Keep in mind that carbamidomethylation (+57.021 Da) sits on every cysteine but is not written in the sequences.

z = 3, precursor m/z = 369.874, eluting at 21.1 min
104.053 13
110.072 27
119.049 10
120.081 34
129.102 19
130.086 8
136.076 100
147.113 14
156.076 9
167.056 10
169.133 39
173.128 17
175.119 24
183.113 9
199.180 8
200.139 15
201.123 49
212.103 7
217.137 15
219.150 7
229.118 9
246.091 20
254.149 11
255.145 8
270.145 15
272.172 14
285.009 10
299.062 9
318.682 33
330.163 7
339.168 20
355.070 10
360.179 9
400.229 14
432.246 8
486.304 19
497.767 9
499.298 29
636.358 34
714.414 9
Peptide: LMNIHVQPR (very strong)
Modified residues: none
Chemical formula: C48H82N16O12S
Monoisotopic mass: 1106.6019 Da
Cleavages seen: 7 of 8
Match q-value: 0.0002
Peaks accounted for: y1 = 175.119, y2 = 272.172, y3 = 400.229, y4 = 499.298, y5 = 636.358, y5²⁺ = 318.682, y7²⁺ = 432.246, y8²⁺ = 497.767, y2-NH3 = 255.145, a2 = 217.137, Imm-M = 104.053, Imm-H = 110.072

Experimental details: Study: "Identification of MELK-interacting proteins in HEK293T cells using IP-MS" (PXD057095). Sample species: Homo sapiens. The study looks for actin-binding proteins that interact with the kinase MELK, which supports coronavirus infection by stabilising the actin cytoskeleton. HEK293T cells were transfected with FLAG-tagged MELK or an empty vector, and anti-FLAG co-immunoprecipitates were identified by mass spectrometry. Sample conditions: strain: HEK293T; material: cell lysate; extract: anti-FLAG immunoprecipitate, 3×FLAG peptide eluate; time: 48 h after transfection. Proteins were digested with trypsin. The peptide ions were fragmented by HCD; the mass spectrometer was Q Exactive HF.